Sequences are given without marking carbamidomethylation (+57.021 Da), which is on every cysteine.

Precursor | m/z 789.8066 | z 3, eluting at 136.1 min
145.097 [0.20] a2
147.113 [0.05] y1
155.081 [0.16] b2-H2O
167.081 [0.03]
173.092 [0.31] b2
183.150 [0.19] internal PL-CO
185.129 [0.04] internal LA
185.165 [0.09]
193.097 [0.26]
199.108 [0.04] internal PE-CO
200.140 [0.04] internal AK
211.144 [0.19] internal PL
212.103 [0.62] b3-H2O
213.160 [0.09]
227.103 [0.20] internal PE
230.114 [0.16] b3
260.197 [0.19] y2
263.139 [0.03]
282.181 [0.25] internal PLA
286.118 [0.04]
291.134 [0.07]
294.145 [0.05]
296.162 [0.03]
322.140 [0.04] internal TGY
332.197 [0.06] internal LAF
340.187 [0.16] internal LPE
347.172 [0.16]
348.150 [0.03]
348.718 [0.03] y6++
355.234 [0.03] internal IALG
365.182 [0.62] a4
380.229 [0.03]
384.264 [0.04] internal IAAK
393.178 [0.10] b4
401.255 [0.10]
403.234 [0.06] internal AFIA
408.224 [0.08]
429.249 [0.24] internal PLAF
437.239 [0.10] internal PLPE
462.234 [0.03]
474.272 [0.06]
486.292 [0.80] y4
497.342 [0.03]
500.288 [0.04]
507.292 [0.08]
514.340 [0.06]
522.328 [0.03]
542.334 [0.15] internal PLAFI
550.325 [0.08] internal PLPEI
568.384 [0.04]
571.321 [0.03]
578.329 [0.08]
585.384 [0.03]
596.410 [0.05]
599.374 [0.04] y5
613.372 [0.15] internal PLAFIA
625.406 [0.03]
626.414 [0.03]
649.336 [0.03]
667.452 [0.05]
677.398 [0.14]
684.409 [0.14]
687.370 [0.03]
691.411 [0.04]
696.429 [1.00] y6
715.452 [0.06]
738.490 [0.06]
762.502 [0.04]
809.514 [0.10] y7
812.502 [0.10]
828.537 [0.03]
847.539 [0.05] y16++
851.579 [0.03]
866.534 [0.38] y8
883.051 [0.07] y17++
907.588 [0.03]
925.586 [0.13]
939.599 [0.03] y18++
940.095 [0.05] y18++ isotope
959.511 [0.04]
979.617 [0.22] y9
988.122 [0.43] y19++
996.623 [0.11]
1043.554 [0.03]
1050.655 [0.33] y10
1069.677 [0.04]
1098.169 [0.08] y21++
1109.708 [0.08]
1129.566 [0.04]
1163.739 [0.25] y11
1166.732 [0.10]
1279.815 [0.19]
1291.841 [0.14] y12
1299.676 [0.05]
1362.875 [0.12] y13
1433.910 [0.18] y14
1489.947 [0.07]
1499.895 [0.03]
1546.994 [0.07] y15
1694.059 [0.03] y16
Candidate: ATGYPLAFIAAKIALGIPLPEIK
Probability: 0.99
Mods: none | Formula: C115H187N25O28 | Calculated monoisotopic mass: 2366.3977 Da | Explained intensity: 72% | Bond coverage: 20 of 22 | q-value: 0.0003 | Source protein: Carbamoyl-phosphate synthase [ammonia], mitochondrial (Cps1, P07756) | Residues: 729-751 | Protein's organism: Rattus norvegicus | Order taken from the database: A1-T2, P20-E21

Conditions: Source organism: Rattus norvegicus. Conditions of this sample: strain: Sprague-Dawley; material: liver; treatment: none (standard diet alone); dose: 0 mg/kg body weight; medium: standard diet; time: 12 weeks. Digestion: trypsin. Run on Q Exactive, fragmented with HCD.